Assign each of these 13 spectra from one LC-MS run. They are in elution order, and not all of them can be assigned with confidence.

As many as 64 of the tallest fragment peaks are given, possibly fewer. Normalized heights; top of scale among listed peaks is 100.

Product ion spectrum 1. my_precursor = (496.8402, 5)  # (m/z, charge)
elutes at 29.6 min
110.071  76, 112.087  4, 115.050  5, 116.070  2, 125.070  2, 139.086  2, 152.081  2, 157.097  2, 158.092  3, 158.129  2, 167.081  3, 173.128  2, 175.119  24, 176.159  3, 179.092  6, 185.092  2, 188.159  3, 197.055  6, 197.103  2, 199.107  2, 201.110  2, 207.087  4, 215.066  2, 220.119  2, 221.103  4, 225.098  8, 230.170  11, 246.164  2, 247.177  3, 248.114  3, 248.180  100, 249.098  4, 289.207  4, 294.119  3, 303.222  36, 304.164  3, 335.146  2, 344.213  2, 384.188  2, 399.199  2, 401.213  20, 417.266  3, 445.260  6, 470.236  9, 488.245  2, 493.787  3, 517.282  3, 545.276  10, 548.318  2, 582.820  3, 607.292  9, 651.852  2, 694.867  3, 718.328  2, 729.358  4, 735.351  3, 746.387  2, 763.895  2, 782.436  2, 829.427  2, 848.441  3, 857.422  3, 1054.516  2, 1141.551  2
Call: unidentified

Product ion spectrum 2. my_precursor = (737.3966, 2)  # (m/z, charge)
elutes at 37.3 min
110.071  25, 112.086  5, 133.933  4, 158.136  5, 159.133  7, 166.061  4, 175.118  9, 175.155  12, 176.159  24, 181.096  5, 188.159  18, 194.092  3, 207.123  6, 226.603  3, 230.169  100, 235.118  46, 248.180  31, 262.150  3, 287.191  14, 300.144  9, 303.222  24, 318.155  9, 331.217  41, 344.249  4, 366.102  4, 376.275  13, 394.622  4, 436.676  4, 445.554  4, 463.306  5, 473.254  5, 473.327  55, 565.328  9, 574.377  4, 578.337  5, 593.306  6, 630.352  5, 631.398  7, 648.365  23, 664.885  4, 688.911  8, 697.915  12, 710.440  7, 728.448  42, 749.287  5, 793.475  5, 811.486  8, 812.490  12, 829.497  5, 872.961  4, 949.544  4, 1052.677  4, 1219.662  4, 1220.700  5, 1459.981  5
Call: [+229.1629]-TPHT[+79.9663]PGTPK[+229.1629]
Conf.: 0.99
PTMs: a TMT 6/10/11-plex tag on the N-terminus, phosphorylation on T4 and a TMT 6/10/11-plex tag on K9 | Calculated mass: 1472.7794 Da | Precursor error: -0.5 ppm | Intensity explained: 51% | Cleavages seen: 7 of 8 | Protein's organism: Homo sapiens
Assignments:
- 110.071: immonium H
- 230.169: tag ion
- 303.222: a1+
- 331.217: b1+
- 376.275: y1+
- 473.327: y2+
- 565.328: b3+
- 574.377: y3+
- 631.398: y4+
- 648.365: b4-H3PO4+
- 710.440: y5-H2O+
- 728.448: y5+
- 811.486: y6-H3PO4+

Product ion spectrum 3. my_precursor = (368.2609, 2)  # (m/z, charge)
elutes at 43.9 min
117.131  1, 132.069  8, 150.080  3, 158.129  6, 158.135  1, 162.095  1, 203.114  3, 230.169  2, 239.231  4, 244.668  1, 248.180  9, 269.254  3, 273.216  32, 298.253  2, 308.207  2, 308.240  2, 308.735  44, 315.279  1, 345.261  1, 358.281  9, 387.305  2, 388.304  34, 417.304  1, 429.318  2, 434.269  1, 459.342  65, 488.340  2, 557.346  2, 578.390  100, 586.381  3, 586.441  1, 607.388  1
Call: unassigned

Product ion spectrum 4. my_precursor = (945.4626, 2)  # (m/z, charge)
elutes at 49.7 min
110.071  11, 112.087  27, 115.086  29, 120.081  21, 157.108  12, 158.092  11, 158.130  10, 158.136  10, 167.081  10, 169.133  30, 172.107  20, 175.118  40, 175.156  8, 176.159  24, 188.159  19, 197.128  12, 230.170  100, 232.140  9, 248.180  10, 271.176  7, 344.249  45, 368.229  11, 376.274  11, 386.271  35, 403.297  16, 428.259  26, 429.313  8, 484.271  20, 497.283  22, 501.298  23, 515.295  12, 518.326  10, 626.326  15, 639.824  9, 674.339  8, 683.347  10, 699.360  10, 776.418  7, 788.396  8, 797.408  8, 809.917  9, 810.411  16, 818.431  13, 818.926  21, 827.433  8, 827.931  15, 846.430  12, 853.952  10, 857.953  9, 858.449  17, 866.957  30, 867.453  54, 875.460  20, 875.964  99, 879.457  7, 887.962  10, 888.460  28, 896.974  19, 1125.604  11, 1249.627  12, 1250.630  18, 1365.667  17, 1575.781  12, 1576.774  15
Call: [+229.1629]-RDNTFFRES[+79.9663]PVGR
Conf.: 0.95
PTMs: a TMT 6/10/11-plex tag on the N-terminus and phosphorylation on S9 | Calculated mass: 1888.9148 Da | Precursor error: -2.2 ppm | Intensity explained: 32% | Cleavages seen: 5 of 12 | Protein's organism: Homo sapiens
Assignments:
- 112.087: immonium R-NH3
- 120.081: immonium F
- 157.108: y1-H2O+
- 158.092: y1-NH3+
- 175.118: y1+
- 230.170: tag ion
- 232.140: y2+
- 386.271: b1+
- 428.259: y4+
- 484.271: b2-NH3+
- 497.283: y5-H3PO4+
- 501.298: b2+
- 626.326: y6-H3PO4+
- 639.824: b8-NH3++
- 699.360: b4-NH3+
- 846.430: b5-NH3+

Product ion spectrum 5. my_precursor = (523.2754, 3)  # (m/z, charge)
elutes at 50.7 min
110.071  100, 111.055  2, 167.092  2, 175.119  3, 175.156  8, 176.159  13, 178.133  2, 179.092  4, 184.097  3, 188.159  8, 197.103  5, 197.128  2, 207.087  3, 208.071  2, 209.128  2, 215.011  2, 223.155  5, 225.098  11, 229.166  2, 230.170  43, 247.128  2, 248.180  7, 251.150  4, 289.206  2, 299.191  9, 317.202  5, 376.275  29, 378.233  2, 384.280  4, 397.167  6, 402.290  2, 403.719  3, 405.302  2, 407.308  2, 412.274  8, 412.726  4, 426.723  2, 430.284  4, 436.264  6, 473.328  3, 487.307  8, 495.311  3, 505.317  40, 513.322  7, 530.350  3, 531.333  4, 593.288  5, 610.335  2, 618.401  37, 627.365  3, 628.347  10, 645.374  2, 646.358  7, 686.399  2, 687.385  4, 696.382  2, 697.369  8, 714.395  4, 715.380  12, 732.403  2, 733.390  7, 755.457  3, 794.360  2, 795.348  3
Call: unknown

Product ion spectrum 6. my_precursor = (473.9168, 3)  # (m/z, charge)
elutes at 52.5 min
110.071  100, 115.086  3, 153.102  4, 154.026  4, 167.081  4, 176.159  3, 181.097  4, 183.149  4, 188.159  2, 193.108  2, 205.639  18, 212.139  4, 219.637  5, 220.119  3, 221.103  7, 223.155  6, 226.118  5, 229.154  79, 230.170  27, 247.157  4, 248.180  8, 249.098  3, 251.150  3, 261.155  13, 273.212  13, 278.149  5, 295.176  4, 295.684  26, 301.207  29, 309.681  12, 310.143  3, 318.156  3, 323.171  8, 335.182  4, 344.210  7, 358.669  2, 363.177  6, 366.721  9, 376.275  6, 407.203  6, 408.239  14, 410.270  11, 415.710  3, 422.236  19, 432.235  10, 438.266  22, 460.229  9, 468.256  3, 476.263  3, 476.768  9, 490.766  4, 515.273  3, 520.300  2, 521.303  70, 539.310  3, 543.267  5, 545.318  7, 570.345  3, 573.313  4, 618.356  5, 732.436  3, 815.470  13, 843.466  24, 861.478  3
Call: no confident match

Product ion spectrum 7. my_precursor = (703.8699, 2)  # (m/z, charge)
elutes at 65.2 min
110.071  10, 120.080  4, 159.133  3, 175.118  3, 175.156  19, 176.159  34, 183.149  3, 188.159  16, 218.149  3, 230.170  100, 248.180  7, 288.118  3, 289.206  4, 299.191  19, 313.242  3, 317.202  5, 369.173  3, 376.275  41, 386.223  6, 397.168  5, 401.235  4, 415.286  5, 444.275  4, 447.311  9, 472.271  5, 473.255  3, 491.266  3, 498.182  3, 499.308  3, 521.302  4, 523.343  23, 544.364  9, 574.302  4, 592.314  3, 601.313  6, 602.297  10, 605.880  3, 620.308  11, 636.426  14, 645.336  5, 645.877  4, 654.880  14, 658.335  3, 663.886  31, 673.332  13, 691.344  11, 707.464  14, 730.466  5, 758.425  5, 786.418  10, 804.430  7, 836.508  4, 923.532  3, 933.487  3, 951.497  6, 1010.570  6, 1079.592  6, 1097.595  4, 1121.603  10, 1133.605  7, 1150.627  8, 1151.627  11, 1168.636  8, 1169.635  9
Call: [+229.1629]-S[+79.9663]SSEALFK[+229.1629]
Conf.: 0.98
PTMs: a TMT 6/10/11-plex tag on the N-terminus, phosphorylation on S1 and a TMT 6/10/11-plex tag on K8 | Calculated mass: 1405.7260 Da | Precursor error: -0.5 ppm | Intensity explained: 45% | Cleavages seen: 7 of 7 | Protein's organism: Homo sapiens
Assignments:
- 120.080: immonium F
- 230.170: tag ion
- 288.118: int(SEA)
- 369.173: a1+
- 376.275: y1+
- 386.223: b2-H3PO4+
- 397.168: b1+
- 473.255: b3-H3PO4+
- 523.343: y2+
- 602.297: b4-H3PO4+
- 636.426: y3+
- 654.880: precursor-H3PO4++
- 673.332: b5-H3PO4+
- 707.464: y4+
- 786.418: b6-H3PO4+
- 836.508: y5+
- 923.532: y6+
- 933.487: b7-H3PO4+
- 1010.570: y7+

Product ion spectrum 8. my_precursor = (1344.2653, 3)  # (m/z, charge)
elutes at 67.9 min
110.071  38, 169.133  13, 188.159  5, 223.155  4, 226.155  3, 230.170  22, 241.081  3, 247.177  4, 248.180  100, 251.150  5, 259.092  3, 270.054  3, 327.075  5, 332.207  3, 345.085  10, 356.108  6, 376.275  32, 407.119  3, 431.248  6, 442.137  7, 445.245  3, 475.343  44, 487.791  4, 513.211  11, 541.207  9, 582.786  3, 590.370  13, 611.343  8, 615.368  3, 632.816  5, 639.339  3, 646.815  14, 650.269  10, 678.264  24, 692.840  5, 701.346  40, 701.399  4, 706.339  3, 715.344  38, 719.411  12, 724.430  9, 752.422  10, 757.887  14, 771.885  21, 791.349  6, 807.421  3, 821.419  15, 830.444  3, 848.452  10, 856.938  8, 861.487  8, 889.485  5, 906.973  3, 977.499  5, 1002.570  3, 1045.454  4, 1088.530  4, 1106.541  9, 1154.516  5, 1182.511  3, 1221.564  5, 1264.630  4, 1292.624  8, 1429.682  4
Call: no peptide assigned

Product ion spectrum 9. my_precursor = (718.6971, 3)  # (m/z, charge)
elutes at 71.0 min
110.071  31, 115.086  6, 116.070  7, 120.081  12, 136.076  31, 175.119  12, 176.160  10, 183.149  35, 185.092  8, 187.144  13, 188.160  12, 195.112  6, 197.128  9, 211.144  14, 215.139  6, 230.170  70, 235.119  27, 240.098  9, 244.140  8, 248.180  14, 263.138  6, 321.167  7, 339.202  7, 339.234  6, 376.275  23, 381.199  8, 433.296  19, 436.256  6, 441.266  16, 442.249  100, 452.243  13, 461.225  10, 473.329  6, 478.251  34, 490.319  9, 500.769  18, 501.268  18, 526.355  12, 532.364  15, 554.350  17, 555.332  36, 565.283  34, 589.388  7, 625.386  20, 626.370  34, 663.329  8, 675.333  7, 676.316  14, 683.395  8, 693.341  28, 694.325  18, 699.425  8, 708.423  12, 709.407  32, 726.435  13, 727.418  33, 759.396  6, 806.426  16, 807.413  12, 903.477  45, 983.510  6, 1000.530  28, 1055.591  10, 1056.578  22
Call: unidentified

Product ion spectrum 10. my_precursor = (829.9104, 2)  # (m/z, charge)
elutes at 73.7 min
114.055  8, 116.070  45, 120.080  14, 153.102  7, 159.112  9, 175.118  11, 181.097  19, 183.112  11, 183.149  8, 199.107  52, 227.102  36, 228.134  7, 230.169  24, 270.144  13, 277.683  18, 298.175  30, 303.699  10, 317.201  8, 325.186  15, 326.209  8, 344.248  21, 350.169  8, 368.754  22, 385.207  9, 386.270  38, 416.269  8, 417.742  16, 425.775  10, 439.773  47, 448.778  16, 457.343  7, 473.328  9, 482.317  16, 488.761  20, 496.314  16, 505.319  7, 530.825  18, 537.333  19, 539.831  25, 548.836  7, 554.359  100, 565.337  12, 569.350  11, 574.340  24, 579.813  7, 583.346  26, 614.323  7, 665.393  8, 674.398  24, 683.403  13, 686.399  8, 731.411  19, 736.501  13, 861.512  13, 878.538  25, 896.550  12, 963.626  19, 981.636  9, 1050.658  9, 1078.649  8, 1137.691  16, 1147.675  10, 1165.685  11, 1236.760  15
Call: [+229.1629]-RVS[+79.9663]PLNLSSVT[+79.9663]P
Conf.: 0.99
PTMs: a TMT 6/10/11-plex tag on the N-terminus, phosphorylation on S3 and phosphorylation on T11 | Calculated mass: 1657.8044 Da | Precursor error: +1.1 ppm | Intensity explained: 46% | Cleavages seen: 3 of 11 | Protein's organism: Homo sapiens
Assignments:
- 116.070: y1+
- 199.107: y2-H3PO4+
- 228.134: int(LN)
- 230.169: tag ion
- 298.175: y3-H3PO4+
- 325.186: int(PLN)
- 385.207: y4-H3PO4+
- 386.270: b1+
- 439.773: b6-H3PO4++
- 457.343: a2+
- 488.761: b6++
- 496.314: b7-H3PO4++
- 539.831: b8-H3PO4++
- 554.359: b3-H3PO4+
- 579.813: b8-H2O++
- 583.346: b9-H3PO4++
- 878.538: b6-H3PO4+
- 1078.649: b8-H3PO4+
- 1165.685: b9-H3PO4+

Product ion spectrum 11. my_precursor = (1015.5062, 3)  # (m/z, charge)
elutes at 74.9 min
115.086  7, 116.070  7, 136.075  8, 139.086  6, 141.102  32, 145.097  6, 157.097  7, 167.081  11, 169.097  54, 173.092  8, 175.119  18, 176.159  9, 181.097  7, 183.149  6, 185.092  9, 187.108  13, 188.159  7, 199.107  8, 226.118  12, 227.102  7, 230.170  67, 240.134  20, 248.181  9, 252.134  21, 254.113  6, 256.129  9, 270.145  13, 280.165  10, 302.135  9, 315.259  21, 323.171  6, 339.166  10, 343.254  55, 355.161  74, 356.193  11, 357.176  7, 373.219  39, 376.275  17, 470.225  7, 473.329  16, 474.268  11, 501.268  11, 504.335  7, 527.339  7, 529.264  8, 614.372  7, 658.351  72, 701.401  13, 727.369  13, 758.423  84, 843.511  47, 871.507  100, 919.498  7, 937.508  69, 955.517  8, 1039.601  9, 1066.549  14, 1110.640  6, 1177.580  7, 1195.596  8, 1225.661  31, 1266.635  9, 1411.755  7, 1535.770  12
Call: [+229.1629]-LPSSSGLPAADVSPATAEEPLS[+79.9663]PSTPTR
Conf.: 0.99
PTMs: a TMT 6/10/11-plex tag on the N-terminus and phosphorylation on S22 | Calculated mass: 3043.4954 Da | Precursor error: +0.5 ppm | Intensity explained: 86% | Cleavages seen: 14 of 27 | Protein's organism: Homo sapiens
Assignments:
- 141.102: int(PA-CO)
- 145.097: int(AT-CO)
- 157.097: int(PS-CO)
- 167.081: int(PS-H2O)
- 169.097: int(PA)
- 173.092: int(AT)
- 175.119: y1+
- 181.097: int(TP-H2O)
- 185.092: int(PS)
- 187.108: int(VS)
- 199.107: int(TP)
- 227.102: int(EP)
- 230.170: tag ion
- 240.134: int(PAA)
- 252.134: int(PAT-H2O)
- 256.129: int(SPA)
- 270.145: int(PAT)
- 302.135: int(DVS)
- 315.259: a1+
- 343.254: b1+
- 355.161: int(PAAD)
- 356.193: y3-NH3+
- 357.176: int(AADV)
- 373.219: y3+
- 470.225: int(PATAE)
- 474.268: y4+
- 527.339: b3+
- 529.264: int(PSSSGL)
- 614.372: b4+
- 658.351: y6+
- 701.401: b5+
- 727.369: y7-H3PO4+
- 758.423: b6+
- 843.511: a7+
- 871.507: b7+
- 937.508: y9-H3PO4+
- 1039.601: b9+
- 1066.549: y10-H3PO4+
- 1110.640: b10+
- 1195.596: y11-H3PO4+
- 1225.661: b11+
- 1266.635: y12-H3PO4+
- 1411.755: b13+
- 1535.770: y15-H3PO4+

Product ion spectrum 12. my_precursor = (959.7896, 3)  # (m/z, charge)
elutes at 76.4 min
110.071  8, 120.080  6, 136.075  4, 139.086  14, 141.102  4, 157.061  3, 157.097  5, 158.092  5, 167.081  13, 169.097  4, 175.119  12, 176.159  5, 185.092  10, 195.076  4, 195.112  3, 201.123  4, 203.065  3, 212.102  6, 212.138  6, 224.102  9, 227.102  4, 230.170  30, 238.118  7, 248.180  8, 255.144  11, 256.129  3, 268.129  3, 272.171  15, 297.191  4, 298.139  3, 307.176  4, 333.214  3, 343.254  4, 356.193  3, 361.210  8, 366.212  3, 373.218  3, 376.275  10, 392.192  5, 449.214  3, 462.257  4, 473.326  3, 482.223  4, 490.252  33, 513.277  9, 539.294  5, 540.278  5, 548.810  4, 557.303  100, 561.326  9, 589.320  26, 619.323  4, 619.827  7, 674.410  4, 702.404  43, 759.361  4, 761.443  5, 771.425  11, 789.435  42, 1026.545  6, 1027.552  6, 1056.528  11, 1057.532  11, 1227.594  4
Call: [+229.1629]-MEVLSPAS[+79.9663]PGGLSDGNPSLSDPSTPR
Conf.: 0.95
PTMs: a TMT 6/10/11-plex tag on the N-terminus and phosphorylation on S8 | Calculated mass: 2876.3466 Da | Precursor error: +0.1 ppm | Intensity explained: 77% | Cleavages seen: 12 of 25 | Protein's organism: Homo sapiens
Assignments:
- 141.102: int(PA-CO)
- 157.097: int(SP-CO)
- 158.092: y1-NH3+
- 167.081: int(SP-H2O)
- 169.097: int(PA)
- 175.119: y1+
- 185.092: int(SP)
- 201.123: int(LS)
- 203.065: int(SD)
- 212.102: int(NP)
- 230.170: tag ion
- 238.118: int(SPA-H2O)
- 255.144: y2-NH3+
- 256.129: int(SPA)
- 272.171: y2+
- 333.214: a1+
- 356.193: y3-NH3+
- 361.210: b1+
- 373.218: y3+
- 462.257: a2+
- 490.252: b2+
- 539.294: y5-H2O+
- 540.278: y5-NH3+
- 557.303: y5+
- 561.326: a3+
- 589.320: b3+
- 674.410: a4+
- 702.404: b4+
- 759.361: y7+
- 761.443: a5+
- 771.425: b5-H2O+
- 789.435: b5+
- 1026.545: b8-H3PO4+
- 1027.552: b8-H3PO4+ isotope
- 1056.528: y10+
- 1057.532: y10+ isotope
- 1227.594: y12+

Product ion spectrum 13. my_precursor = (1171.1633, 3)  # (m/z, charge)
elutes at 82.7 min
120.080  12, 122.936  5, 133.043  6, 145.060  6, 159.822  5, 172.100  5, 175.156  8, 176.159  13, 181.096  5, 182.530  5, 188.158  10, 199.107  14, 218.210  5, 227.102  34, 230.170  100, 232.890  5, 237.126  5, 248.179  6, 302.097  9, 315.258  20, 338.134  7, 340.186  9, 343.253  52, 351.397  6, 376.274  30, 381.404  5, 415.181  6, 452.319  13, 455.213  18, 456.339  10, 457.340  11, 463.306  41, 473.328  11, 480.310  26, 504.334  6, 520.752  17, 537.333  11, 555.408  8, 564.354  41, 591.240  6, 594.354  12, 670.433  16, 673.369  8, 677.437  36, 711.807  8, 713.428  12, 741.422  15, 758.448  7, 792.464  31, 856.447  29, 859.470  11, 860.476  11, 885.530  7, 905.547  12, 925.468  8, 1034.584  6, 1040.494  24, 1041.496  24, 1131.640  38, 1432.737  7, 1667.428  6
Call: unknown

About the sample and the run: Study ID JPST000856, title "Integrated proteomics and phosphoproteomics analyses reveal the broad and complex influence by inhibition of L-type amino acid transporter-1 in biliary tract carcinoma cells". The sample was taken from Homo sapiens. Conditions of this sample: strain: KKU-100; material: biliary tract cancer cells; extract: IMAC phosphopeptide enrichment. The peptides result from digestion with trypsin. Data acquired on Q Exactive.